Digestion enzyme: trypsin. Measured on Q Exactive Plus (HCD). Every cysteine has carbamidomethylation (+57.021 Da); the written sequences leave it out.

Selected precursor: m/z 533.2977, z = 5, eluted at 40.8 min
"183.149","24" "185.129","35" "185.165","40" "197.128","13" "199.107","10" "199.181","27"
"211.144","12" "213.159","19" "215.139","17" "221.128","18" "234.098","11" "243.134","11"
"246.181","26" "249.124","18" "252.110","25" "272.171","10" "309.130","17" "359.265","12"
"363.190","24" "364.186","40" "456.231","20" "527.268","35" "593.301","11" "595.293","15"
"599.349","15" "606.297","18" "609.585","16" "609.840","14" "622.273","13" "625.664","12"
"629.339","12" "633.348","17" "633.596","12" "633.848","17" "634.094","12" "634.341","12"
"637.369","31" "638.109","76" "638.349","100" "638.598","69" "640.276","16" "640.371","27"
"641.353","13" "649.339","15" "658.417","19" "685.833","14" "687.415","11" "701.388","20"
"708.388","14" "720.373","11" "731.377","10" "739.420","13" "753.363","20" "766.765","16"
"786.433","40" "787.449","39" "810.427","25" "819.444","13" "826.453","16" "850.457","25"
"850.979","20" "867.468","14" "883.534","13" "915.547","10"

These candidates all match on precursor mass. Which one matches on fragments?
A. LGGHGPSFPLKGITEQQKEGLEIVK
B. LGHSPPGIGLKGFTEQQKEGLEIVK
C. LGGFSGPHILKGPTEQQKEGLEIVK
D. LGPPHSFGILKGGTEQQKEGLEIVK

LGGHGPSFPLKGITEQQKEGLEIVK, listed as A. b and y ions matched: 13 for A, 9 for B, 10 for C and 9 for D.

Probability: 0.99
Peak annotations:
  246.181 y2
  252.110 internal GGH
  309.130 internal GGHG
  359.265 y3
  606.297 b7
  637.369 y17+++
  658.417 y6
  701.388 y12++
  753.363 b8
  766.765 y21+++
  786.433 y14++
  787.449 y7
  810.427 b16++
  850.457 y24+++
  915.547 y8